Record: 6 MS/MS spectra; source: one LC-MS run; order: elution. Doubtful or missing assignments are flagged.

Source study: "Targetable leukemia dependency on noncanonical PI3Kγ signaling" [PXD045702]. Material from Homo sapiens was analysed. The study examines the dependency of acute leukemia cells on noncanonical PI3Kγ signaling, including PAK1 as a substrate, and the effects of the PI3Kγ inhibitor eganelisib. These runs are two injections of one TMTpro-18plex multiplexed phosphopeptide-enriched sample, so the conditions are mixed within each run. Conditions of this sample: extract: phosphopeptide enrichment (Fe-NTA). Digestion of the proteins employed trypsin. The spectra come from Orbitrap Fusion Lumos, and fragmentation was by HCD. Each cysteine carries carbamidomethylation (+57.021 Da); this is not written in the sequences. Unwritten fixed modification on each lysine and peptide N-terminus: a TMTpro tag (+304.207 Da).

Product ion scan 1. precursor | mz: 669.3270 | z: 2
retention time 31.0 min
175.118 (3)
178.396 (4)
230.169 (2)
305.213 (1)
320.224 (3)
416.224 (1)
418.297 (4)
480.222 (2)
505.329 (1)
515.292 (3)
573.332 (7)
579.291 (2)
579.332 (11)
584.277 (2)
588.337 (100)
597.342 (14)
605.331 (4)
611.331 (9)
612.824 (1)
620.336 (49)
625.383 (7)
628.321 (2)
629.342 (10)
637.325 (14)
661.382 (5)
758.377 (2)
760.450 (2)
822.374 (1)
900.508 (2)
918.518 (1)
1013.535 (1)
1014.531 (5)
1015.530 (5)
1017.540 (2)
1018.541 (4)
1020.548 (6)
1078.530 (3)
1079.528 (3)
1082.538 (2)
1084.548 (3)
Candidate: LSSS[+79.9663]VSAM[+15.9949]R [about even, 50%]; else LSS[+79.9663]SVSAM[+15.9949]R [about even, 45%]
Taxon: Homo sapiens
Ions assigned (best match): 175.118 -> y1; 480.222 -> y4; 579.291 -> y5; 418.297 -> b1; 505.329 -> b2; 416.224 -> y4-64; 515.292 -> y5-64; 822.374 -> y8-98; 661.382 -> b4-98; 760.450 -> b5-98; 918.518 -> b7-98; 620.336 -> p-98^2; 637.325 -> p-64^2; 305.213 -> cleaved tag

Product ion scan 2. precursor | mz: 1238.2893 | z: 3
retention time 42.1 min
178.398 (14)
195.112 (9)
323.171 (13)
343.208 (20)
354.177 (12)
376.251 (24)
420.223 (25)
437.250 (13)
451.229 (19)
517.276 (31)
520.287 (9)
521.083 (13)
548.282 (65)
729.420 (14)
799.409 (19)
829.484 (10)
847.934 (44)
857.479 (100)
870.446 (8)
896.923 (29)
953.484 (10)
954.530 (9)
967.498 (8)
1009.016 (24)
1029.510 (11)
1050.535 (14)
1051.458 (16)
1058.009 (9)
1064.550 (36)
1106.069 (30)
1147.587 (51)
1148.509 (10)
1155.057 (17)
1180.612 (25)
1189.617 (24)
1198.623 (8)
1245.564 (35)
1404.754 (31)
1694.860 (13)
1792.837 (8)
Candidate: APQQQPPPQQPPPPQPPPQQPPPPPSYS[+79.9663]PAR [more likely than not, 75%]; else APQQQPPPQQPPPPQPPPQQPPPPPS[+79.9663]YSPAR [less likely, 10%]
Taxon: Homo sapiens
Ions assigned (best match): 343.208 -> y3; 1051.458 -> y9; 1148.509 -> y10; 1245.564 -> y11; 1792.837 -> y16; 896.923 -> y16^2; 1058.009 -> y19^2; 1155.057 -> y21^2; 376.251 -> b1; 729.420 -> b4; 857.479 -> b5; 954.530 -> b6; 1404.754 -> b10; 953.484 -> y9-98; 1050.535 -> y10-98; 1147.587 -> y11-98; 799.409 -> y15-98^2; 1694.860 -> y16-98; 847.934 -> y16-98^2; 1009.016 -> y19-98^2; 1106.069 -> y21-98^2; 829.484 -> a5; 195.112 -> int(PP); 323.171 -> int(QPP); 354.177 -> int(PQQ); 420.223 -> int(QPPP); 451.229 -> int(QQPP); 517.276 -> int(PPPPQ); 548.282 -> int(PPPQQ)

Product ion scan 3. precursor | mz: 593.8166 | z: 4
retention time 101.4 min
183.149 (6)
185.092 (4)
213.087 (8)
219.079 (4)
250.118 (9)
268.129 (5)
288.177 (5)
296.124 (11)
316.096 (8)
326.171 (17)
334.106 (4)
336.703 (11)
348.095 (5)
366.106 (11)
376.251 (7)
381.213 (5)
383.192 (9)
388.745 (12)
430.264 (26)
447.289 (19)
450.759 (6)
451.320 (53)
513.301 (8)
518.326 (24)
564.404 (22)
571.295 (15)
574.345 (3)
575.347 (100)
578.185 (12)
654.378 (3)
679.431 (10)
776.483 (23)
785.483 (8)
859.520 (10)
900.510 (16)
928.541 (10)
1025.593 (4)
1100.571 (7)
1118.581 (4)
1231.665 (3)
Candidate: AAAGPLDMSLPST[+79.9663]PDIK [highly likely, 95%]
Molecular formula: C89[13C]14H173N20[15N]4O34PS | Cleavages seen: 12 of 16 | Taxon: Homo sapiens
Ions assigned: 451.320 -> y1; 564.404 -> y2; 679.431 -> y3; 776.483 -> y4; 388.745 -> y4^2; 571.295 -> y7^2; 376.251 -> b1; 447.289 -> b2; 518.326 -> b3; 575.347 -> b4; 785.483 -> b6; 900.510 -> b7; 1118.581 -> b9; 1231.665 -> b10; 859.520 -> y5-98; 430.264 -> y5-98^2; 1100.571 -> b9-18; 185.092 -> int(PS); 213.087 -> int(PD); 219.079 -> int(MS); 316.096 -> int(DMS-18); 326.171 -> int(PLD); 334.106 -> int(DMS); 348.095 -> int(PST[+79.9663]-18); 366.106 -> int(PST[+79.9663]); 383.192 -> int(GPLD); 578.185 -> int(PST[+79.9663]PD)

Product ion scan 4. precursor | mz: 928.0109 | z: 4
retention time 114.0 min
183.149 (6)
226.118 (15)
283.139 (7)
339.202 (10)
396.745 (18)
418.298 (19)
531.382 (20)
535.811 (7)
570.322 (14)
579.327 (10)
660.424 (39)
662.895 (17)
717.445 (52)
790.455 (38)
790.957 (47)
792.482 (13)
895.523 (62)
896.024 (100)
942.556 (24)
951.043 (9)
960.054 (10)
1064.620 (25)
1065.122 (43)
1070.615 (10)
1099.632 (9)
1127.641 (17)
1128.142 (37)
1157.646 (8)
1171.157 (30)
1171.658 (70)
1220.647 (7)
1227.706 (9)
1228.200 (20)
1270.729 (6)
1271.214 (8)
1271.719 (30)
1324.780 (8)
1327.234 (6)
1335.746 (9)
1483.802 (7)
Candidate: ILEGPQQSLSGS[+79.9663]PLQPIPASPPPQIPPGLRPR [highly likely, 90%]
Molecular formula: C158[13C]7H272N43[15N]2O49P | Cleavages seen: 13 of 31 | Taxon: Homo sapiens
Ions assigned: 792.482 -> y7; 396.745 -> y7^2; 1324.780 -> y12; 662.895 -> y12^2; 790.455 -> y15^2; 895.523 -> y17^2; 1064.620 -> y20^2; 418.298 -> b1; 531.382 -> b2; 660.424 -> b3; 717.445 -> b4; 942.556 -> b6; 1070.615 -> b7; 1157.646 -> b8; 1270.729 -> b9; 951.043 -> y18-17^2; 1127.641 -> y22-98^2; 1171.157 -> y23-98^2; 1227.706 -> y24-98^2; 1271.214 -> y25-98^2; 1483.802 -> b12-98; 226.118 -> int(PQ); 283.139 -> int(GPQ); 339.202 -> int(PLQ); 790.957 -> y15^2 13C; 896.024 -> y17^2 13C; 1065.122 -> y20^2 13C; 1128.142 -> y22-98^2 13C; 1171.658 -> y23-98^2 13C; 1228.200 -> y24-98^2 13C

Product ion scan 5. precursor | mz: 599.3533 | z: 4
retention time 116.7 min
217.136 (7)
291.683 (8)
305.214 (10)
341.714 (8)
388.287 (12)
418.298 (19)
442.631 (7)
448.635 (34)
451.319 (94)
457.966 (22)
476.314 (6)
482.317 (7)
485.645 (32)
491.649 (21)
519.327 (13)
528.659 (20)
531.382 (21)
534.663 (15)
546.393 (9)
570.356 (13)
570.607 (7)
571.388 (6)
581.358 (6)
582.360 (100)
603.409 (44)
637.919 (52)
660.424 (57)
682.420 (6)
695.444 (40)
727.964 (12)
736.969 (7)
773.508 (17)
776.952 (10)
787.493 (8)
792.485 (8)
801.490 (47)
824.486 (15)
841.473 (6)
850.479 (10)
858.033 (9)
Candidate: LLELKS[+79.9663]PTELMK [almost certain, 98%]
Molecular formula: C87[13C]21H188N17[15N]6O31PS | Cleavages seen: 9 of 11 | Taxon: Homo sapiens
Ions assigned: 451.319 -> y1; 582.360 -> y2; 291.683 -> y2^2; 695.444 -> y3; 824.486 -> y4; 418.298 -> b1; 531.382 -> b2; 660.424 -> b3; 773.508 -> b4; 603.409 -> b5^2; 850.479 -> b9^2; 637.919 -> b6-98^2; 736.969 -> b8-98^2; 776.952 -> b8-18^2; 801.490 -> b9-98^2; 841.473 -> b9-18^2; 858.033 -> b10-98^2; 546.393 -> int(LK); 305.214 -> cleaved tag

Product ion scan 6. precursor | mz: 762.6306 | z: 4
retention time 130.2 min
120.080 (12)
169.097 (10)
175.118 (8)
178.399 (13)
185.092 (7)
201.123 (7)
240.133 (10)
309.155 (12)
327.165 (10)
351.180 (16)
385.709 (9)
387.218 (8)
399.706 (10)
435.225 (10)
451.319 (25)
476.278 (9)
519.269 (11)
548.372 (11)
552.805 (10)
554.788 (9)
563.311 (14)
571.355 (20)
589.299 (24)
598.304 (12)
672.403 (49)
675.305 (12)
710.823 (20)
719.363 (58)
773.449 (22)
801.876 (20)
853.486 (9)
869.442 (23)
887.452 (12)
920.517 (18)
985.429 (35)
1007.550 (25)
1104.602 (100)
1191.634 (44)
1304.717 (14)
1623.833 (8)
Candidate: GNSSS[+79.9663]PAPAASITSMLSPSFTPTSVIR [about even, 55%]; else GNSS[+79.9663]SPAPAASITSMLSPSFTPTSVIR [about even, 40%]
Taxon: Homo sapiens
Ions assigned (best match): 175.118 -> y1; 672.403 -> y6; 773.449 -> y7; 920.517 -> y8; 1007.550 -> y9; 1104.602 -> y10; 552.805 -> y10^2; 1191.634 -> y11; 1304.717 -> y12; 1623.833 -> y15; 476.278 -> b2; 563.311 -> b3; 985.429 -> b7; 719.363 -> b5-98; 887.452 -> b7-98; 169.097 -> int(PA); 185.092 -> int(SP); 201.123 -> int(SI); 240.133 -> int(APA); 327.165 -> int(PAAS); 120.080 -> Imm-F